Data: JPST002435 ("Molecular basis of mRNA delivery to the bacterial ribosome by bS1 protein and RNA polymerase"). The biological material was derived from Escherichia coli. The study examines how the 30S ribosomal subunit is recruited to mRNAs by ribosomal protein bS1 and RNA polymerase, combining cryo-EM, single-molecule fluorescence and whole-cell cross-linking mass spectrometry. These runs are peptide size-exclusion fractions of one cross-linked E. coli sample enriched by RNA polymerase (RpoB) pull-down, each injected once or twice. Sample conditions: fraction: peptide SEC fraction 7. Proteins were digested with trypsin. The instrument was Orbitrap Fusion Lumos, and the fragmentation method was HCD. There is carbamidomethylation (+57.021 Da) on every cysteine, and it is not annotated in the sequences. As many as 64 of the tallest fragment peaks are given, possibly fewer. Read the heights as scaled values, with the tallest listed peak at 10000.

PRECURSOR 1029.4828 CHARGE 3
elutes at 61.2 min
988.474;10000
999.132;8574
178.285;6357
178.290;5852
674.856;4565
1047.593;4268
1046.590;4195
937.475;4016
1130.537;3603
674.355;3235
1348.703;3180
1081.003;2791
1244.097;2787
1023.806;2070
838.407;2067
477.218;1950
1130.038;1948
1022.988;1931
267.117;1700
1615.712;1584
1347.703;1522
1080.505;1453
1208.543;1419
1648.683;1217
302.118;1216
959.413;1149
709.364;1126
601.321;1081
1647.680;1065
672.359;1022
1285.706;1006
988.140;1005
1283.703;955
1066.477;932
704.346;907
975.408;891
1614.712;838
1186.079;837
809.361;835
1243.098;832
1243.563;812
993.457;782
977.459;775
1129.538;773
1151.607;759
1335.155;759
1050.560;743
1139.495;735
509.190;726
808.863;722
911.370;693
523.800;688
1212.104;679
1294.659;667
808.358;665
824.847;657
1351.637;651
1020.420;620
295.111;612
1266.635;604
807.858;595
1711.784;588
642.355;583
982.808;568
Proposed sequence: ASDTLLAGGTM(ox)NNLGGEDSDTIVENGSIYR
Conf.: fairly confident, 90%
PTMs: oxidation on M11
Molecular formula: C126H204N36O52S
Mass error: +3.9 ppm
Matched intensity: 13%
Bond coverage: 9 of 29
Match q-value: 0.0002
Protein's organism: Escherichia coli
Measured neutral mass: 3085.427 Da
Fragment annotation:
709.364 → y6
838.407 → y7
937.475 → y8
1050.560 → y9
1151.607 → y10
1266.635 → y11
1711.784 → y16
1243.563 → y24^2+
601.321 → b6
672.359 → b7
1023.806 → precursor-NH3^3+